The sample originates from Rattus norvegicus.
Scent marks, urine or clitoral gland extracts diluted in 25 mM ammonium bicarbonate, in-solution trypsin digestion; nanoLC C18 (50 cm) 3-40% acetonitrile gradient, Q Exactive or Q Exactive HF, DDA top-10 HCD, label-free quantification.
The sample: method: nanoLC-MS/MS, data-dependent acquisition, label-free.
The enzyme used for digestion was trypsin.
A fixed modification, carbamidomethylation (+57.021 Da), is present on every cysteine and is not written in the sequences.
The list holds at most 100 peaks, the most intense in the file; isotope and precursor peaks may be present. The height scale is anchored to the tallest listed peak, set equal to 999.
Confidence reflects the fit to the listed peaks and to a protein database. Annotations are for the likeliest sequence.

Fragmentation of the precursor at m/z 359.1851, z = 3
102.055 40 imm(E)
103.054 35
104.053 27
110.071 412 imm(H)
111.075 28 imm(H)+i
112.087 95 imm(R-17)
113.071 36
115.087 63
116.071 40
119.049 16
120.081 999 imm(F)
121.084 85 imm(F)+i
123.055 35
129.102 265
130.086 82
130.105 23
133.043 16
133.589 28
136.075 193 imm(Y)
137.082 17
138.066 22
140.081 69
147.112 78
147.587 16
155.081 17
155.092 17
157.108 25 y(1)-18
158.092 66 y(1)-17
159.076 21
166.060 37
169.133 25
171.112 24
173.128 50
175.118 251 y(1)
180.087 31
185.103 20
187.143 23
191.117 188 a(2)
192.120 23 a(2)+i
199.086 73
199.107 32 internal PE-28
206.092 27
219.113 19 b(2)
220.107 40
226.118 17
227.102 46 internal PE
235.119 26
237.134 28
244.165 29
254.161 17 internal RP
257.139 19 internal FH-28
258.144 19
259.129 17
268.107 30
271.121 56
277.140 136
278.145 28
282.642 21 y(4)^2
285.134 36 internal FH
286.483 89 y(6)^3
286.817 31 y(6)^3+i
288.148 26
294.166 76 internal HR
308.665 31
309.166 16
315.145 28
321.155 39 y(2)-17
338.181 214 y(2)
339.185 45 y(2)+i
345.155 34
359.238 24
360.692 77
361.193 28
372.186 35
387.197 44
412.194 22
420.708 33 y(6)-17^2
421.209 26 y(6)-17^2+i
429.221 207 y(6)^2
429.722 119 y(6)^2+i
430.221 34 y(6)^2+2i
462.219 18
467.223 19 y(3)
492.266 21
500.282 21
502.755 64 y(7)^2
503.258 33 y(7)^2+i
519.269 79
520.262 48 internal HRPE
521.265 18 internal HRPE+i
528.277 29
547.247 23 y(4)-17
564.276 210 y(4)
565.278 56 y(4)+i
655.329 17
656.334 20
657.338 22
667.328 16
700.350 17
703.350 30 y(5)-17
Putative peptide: AFHRPEYR
Chance of being right: 0.99
PTMs: none; Formula: C49H70N16O12; Monoisotopic mass: 1074.5359 Da; Mass error: -2.3 ppm; Matched intensity: 64%; Bond coverage: 6 of 7; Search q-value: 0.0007; Protein match: Plasma kallikrein (Klkb1, P14272); Species: Rattus norvegicus; Order not shown by the fragments: H3-R4